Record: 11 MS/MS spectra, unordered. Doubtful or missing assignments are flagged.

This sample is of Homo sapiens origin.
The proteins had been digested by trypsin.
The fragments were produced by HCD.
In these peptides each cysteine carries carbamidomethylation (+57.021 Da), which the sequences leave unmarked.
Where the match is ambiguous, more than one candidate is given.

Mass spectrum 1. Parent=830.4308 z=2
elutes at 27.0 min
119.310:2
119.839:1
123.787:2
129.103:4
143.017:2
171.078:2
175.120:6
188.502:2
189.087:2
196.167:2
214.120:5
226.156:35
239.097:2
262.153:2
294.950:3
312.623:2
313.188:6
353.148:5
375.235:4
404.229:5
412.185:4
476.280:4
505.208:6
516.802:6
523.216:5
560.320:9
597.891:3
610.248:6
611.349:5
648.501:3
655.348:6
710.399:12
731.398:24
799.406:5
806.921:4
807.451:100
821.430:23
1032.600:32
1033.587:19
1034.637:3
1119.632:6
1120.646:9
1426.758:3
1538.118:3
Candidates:
#1 (pyro)-QSPGSTSPKPPHTLSR: 0.99
Elemental formula: C71H114N22O24; Precursor mass error: +5.7 ppm; Matched intensity: 73%
Fragment ions: 171.078: a(2); 175.120: y(1); 189.087: internal ST; 226.156: internal PK; 262.153: y(2); 313.188: internal SPK; 353.148: b(4); 375.235: y(3); 476.280: y(4); 516.802: y(9) 2+; 523.216: b(6)-H2O; 560.320: y(10) 2+; 610.248: b(7)-H2O; 710.399: y(6); 731.398: y(14) 2+; 807.451: y(7); 821.430: parent-H2O 2+; 1032.600: y(9); 1119.632: y(10)

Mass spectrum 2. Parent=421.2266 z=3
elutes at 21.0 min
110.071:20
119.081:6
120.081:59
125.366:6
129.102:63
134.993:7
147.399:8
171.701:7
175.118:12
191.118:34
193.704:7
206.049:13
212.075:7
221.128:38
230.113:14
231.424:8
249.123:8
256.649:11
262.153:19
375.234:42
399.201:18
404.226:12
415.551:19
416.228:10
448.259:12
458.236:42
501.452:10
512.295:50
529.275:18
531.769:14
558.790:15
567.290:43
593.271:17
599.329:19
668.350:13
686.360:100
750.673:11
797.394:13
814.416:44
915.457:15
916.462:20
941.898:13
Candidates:
#1 KAFTQSSHLSR: 0.99
Elemental formula: C54H88N18O17; Precursor mass error: +0.4 ppm; Matched intensity: 68%
Fragment ions: 110.071: imm H; 120.081: imm F; 175.118: y(1); 221.128: internal FT-CO; 230.113: internal TQ; 249.123: internal FT; 256.649: y(4) 2+; 262.153: y(2); 375.234: y(3); 399.201: y(7)-NH3 2+; 415.551: parent-NH3 3+; 448.259: b(4); 458.236: y(8) 2+; 512.295: y(4); 531.769: y(9) 2+; 567.290: y(10) 2+; 599.329: y(5); 668.350: y(6)-H2O; 686.360: y(6); 797.394: y(7)-NH3; 814.416: y(7); 915.457: y(8)

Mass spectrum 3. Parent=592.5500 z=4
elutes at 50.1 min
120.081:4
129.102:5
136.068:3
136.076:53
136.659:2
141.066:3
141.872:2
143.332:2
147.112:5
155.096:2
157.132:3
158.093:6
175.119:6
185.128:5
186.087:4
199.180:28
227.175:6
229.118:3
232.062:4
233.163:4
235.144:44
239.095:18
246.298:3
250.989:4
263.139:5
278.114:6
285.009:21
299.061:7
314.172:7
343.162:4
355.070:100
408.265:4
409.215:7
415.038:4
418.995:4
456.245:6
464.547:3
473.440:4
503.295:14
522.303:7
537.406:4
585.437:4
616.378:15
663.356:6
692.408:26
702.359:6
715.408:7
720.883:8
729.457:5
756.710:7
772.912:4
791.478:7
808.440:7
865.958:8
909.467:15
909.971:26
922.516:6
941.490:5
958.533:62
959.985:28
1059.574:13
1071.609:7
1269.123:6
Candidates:
#1 VYNATSDADLKEHMVGIIFSR isolated at M+1: 0.75
#2 VYN(deam)ATSDADLKEHMVGIIFSR: 0.15
Deamidation and a 13C precursor both add about 1 Da.
Fragment ions for the leading candidate: 120.081: imm F; 136.076: imm Y; 158.093: y(1)-NH3; 175.119: y(1); 235.144: a(2); 263.139: b(2); 409.215: y(3); 522.303: y(4); 692.408: y(6); 702.359: b(19) 3+; 715.408: y(12) 2+; 772.912: y(13) 2+; 791.478: y(7); 808.440: y(14) 2+; 865.958: y(15) 2+; 909.467: y(16) 2+; 909.971: y(16) 2+ isotope; 922.516: y(8); 959.985: y(17) 2+; 1059.574: y(9)

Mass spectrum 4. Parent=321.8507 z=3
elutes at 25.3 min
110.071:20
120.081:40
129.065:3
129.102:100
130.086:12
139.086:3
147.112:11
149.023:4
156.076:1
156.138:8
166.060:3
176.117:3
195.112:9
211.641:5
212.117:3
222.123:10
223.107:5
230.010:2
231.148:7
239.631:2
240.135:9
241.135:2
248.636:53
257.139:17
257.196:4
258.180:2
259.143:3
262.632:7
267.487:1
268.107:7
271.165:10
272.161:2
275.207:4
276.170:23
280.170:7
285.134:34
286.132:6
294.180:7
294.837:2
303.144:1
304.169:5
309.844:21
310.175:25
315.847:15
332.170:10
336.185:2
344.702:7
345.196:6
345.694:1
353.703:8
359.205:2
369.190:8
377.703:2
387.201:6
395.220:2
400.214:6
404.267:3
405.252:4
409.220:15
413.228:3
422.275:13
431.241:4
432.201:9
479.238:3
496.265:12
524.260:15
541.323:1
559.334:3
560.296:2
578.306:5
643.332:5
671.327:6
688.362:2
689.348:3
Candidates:
#1 EKFHFKK: 0.99
Elemental formula: C47H70N12O10; Precursor mass error: -3.6 ppm; Matched intensity: 48%
Fragment ions: 110.071: imm H; 120.081: imm F; 129.102: y(1)-H2O; 130.086: y(1)-NH3; 147.112: y(1); 211.641: y(3) 2+; 240.135: b(2)-H2O; 257.196: y(2)-H2O; 258.180: y(2)-NH3; 262.632: b(4)-H2O 2+; 275.207: y(2); 280.170: y(4) 2+; 315.847: parent-H2O 3+; 353.703: y(5) 2+; 387.201: b(3)-H2O; 400.214: b(6)-H2O 2+; 404.267: y(3)-H2O; 405.252: y(3)-NH3; 409.220: b(6) 2+; 413.228: internal KFH; 422.275: y(3); 432.201: internal FHF; 524.260: b(4)-H2O; 541.323: y(4)-H2O; 559.334: y(4); 560.296: internal KFHF; 671.327: b(5)-H2O

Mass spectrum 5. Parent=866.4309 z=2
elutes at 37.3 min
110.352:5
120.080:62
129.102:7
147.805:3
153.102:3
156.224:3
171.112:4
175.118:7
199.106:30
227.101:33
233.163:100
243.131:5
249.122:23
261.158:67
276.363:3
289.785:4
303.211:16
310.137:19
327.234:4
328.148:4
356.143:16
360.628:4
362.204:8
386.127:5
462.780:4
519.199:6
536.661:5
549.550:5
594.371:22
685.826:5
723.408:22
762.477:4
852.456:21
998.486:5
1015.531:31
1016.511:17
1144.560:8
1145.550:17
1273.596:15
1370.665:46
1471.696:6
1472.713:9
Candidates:
#1 LFTPEEYEEYKRK: 0.99
Elemental formula: C80H118N18O25; Precursor mass error: -2.5 ppm; Matched intensity: 84%
Fragment ions: 120.080: imm F; 129.102: y(1)-H2O; 171.112: internal TP-CO; 199.106: internal TP; 227.101: internal PE; 233.163: a(2); 249.122: internal FT; 261.158: b(2); 303.211: y(2); 310.137: internal TPE-H2O; 328.148: internal TPE; 356.143: internal PEE; 362.204: b(3); 594.371: y(4); 685.826: y(10) 2+; 723.408: y(5); 852.456: y(6); 998.486: y(7)-NH3; 1015.531: y(7); 1144.560: y(8); 1273.596: y(9); 1370.665: y(10); 1471.696: y(11)

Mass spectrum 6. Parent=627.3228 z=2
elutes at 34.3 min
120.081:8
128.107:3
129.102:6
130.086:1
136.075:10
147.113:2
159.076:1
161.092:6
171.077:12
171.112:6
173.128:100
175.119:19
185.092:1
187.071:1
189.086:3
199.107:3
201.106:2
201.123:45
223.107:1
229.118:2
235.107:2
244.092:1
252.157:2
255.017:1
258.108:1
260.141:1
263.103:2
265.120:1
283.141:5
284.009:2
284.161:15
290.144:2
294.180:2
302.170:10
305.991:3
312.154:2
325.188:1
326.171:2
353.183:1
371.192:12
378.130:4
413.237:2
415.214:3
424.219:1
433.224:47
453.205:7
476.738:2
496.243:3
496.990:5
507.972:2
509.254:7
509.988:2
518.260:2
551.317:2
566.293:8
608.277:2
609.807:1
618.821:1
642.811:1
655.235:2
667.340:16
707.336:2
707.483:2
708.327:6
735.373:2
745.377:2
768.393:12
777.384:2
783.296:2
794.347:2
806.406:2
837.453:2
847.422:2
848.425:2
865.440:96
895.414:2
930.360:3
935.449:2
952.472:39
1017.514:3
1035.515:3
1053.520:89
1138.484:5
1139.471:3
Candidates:
#1 SITSPTTLYDR: 0.99
Elemental formula: C54H88N14O20; Precursor mass error: +0.9 ppm; Matched intensity: 81%
Fragment ions: 136.075: imm Y; 161.092: internal TS-CO; 171.077: internal TS-H2O; 171.112: internal PT-CO; 173.128: a(2); 175.119: y(1); 185.092: internal SP; 189.086: internal TS; 199.107: internal PT; 201.123: b(2); 284.161: b(3)-H2O; 290.144: y(2); 302.170: b(3); 371.192: b(4)-H2O; 413.237: internal PTTL; 424.219: y(7)-H2O 2+; 433.224: y(7) 2+; 453.205: y(3); 476.738: y(8) 2+; 518.260: y(9)-H2O 2+; 566.293: y(4); 667.340: y(5); 768.393: y(6); 847.422: y(7)-H2O; 865.440: y(7); 935.449: y(8)-NH3; 952.472: y(8); 1035.515: y(9)-H2O; 1053.520: y(9)

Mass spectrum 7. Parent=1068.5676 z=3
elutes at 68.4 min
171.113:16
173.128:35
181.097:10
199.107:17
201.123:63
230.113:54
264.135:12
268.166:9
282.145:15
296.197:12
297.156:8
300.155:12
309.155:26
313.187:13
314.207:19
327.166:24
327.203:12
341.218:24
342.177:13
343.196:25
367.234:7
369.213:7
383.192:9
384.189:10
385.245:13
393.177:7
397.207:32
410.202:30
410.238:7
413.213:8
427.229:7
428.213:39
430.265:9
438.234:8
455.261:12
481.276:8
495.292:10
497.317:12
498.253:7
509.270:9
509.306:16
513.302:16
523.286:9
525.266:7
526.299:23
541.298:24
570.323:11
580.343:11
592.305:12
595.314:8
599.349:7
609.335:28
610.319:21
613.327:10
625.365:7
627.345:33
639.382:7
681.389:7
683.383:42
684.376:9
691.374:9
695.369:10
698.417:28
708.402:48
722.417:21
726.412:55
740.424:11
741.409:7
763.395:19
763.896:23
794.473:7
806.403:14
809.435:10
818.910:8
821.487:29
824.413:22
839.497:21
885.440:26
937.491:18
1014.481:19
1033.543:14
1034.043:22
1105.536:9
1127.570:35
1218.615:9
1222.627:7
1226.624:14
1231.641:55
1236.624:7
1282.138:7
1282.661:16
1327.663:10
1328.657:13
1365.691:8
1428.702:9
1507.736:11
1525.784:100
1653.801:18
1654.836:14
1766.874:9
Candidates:
#1 TVIPTQTPGLEPTTLQPTTVLESDGERPPK isolated at M+1: 0.90
Elemental formula: C140H232N36O49; Matched intensity: 46%
Fragment ions: 171.113: y(3) 2+; 173.128: a(2); 201.123: b(2); 268.166: internal PGL; 282.145: internal GLE-H2O; 296.197: b(3)-H2O; 300.155: internal GLE; 309.155: internal PTQ-H2O; 314.207: b(3); 327.166: internal PTQ; 341.218: y(3); 343.196: internal TLQ; 369.213: internal TPGL; 384.189: internal QTPG; 397.207: internal PGLE; 428.213: internal PTQT; 497.317: y(4); 525.266: internal PTQTP; 541.298: internal PTTLQ; 609.335: y(5)-NH3; 683.383: y(6); 741.409: b(7); 763.395: y(14) 2+; 763.896: y(14) 2+ isotope; 818.910: y(15)-NH3 2+; 885.440: y(8); 1014.481: y(9); 1033.543: y(19) 2+; 1034.043: y(19) 2+ isotope; 1127.570: y(10); 1222.627: y(23)-H2O 2+; 1231.641: y(23) 2+; 1525.784: y(14)

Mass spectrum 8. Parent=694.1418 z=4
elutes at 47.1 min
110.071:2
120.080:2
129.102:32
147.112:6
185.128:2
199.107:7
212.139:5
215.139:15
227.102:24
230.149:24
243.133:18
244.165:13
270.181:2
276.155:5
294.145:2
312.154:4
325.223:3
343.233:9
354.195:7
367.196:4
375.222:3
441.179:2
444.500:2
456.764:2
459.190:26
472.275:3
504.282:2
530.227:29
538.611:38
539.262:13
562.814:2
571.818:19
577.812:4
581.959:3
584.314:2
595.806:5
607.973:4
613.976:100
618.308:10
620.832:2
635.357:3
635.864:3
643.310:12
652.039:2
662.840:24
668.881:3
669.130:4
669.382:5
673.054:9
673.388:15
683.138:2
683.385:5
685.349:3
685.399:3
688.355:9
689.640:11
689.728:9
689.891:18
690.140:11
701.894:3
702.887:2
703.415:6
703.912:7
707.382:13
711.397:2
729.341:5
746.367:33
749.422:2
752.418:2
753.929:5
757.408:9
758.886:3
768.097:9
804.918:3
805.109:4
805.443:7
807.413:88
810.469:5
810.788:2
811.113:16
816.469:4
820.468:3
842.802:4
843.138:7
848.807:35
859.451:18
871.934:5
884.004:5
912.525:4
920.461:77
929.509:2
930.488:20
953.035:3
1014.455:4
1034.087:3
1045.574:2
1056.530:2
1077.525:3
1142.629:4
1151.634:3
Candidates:
#1 TKIEGLDIHFIHVKPPQLPAGHTPK: 0.99
Elemental formula: C129H205N35O33; Precursor mass error: -2.1 ppm; Matched intensity: 34%
Fragment ions: 110.071: imm H; 120.080: imm F; 129.102: y(1)-H2O; 147.112: y(1); 212.139: b(2)-H2O; 230.149: b(2); 244.165: y(2); 325.223: b(3)-H2O; 343.233: b(3); 354.195: y(7) 2+; 472.275: b(4); 504.282: b(9) 2+; 562.814: y(11)-H2O 2+; 571.818: y(11) 2+; 577.812: b(10) 2+; 635.357: y(17) 3+; 635.864: y(12) 2+; 652.039: b(17) 3+; 668.881: y(24) 4+; 669.130: y(24) 4+ isotope; 669.382: y(24) 4+ 2nd isotope; 673.054: y(18) 3+; 673.388: y(18) 3+ isotope; 685.399: y(13) 2+; 689.640: parent-H2O 4+; 689.728: b(18) 3+; 689.891: parent-NH3 4+; 690.140: parent-NH3 4+ isotope; 702.887: b(12) 2+; 707.382: y(7); 711.397: y(19) 3+; 752.418: b(13) 2+; 753.929: y(14) 2+; 757.408: b(7); 768.097: y(21) 3+; 810.469: y(15) 2+; 811.113: y(22) 3+; 816.469: b(14) 2+; 820.468: y(8); 848.807: y(23) 3+; 884.004: y(16) 2+; 1034.087: b(18) 2+; 1045.574: y(10); 1142.629: y(11); 1151.634: y(21) 2+

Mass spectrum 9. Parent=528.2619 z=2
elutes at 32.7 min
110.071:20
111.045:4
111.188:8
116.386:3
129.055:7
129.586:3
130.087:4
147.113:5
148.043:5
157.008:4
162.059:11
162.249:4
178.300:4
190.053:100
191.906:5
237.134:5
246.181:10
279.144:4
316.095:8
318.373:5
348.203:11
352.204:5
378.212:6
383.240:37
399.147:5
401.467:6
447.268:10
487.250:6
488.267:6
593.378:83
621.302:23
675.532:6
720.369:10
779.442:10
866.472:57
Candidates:
#1 (ac)-M(ox)SGEPLHVK: 0.99
Elemental formula: C45H74N12O15S; Precursor mass error: -2.4 ppm; Matched intensity: 75%
Fragment ions: 110.071: imm H; 130.087: y(1)-NH3; 147.113: y(1); 162.059: a(1); 190.053: b(1); 237.134: internal HV; 246.181: y(2); 316.095: b(3)-H2O; 348.203: internal PLH; 383.240: y(3); 447.268: internal PLHV; 593.378: y(5); 779.442: y(7); 866.472: y(8)

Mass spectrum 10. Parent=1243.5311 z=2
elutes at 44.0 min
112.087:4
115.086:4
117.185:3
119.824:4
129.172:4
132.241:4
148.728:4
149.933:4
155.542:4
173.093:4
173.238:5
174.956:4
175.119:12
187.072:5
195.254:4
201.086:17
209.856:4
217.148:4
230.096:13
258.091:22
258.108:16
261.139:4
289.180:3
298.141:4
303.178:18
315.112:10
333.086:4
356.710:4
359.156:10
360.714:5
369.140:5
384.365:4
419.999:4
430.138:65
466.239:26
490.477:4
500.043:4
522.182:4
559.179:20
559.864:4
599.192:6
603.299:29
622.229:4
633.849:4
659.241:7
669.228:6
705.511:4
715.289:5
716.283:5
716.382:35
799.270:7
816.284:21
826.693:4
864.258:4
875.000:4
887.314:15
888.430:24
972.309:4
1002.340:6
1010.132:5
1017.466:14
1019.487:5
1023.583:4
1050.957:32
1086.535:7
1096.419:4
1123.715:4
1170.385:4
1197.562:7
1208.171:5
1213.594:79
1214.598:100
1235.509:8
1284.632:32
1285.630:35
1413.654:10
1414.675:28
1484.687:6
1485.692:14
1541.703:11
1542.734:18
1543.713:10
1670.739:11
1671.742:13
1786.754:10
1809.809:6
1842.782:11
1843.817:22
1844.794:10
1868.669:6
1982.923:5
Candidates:
#1 AEGEPCGDEGAEAPVEGDIHYQR: 0.99
Elemental formula: C102H152N30O41S; Precursor mass error: +1.0 ppm; Matched intensity: 54%
Fragment ions: 112.087: imm R-NH3; 173.093: a(2); 175.119: y(1); 201.086: b(2); 258.108: b(3); 298.141: internal EAP; 303.178: y(2); 315.112: internal PCG; 333.086: internal CGD; 369.140: b(4)-H2O; 430.138: internal PCGD; 466.239: y(3); 559.179: internal PCGDE; 603.299: y(4); 716.382: y(5); 816.284: b(8); 888.430: y(7); 1002.340: b(10); 1017.466: y(8); 1213.594: y(10); 1214.598: y(10) isotope; 1284.632: y(11); 1285.630: y(11) isotope

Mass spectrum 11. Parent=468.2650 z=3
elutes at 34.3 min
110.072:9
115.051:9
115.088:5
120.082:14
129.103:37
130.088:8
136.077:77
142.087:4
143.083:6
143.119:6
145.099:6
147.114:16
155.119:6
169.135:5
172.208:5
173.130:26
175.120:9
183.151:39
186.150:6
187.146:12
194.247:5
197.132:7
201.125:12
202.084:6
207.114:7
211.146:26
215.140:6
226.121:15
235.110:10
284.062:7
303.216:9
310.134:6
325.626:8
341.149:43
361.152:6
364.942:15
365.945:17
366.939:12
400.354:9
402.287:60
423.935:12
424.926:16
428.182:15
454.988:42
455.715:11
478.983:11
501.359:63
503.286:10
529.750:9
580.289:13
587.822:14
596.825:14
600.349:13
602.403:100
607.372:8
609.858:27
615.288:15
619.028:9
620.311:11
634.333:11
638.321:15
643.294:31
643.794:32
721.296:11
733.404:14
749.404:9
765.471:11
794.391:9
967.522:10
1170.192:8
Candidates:
#1 PLPQDSYTVVRK: 0.99
Elemental formula: C63H103N17O19; Precursor mass error: +8.2 ppm; Matched intensity: 53%
Fragment ions: 129.103: y(1)-H2O; 130.088: y(1)-NH3; 136.077: imm Y; 147.114: y(1); 173.130: internal TV-CO; 183.151: a(2); 201.125: internal TV; 211.146: b(2); 226.121: internal PQ; 303.216: y(2); 341.149: internal PQD; 402.287: y(3); 428.182: internal PQDS; 501.359: y(4); 587.822: y(10)-H2O 2+; 596.825: y(10) 2+; 602.403: y(5); 620.311: b(6)-H2O; 638.321: b(6); 765.471: y(6); 967.522: y(8)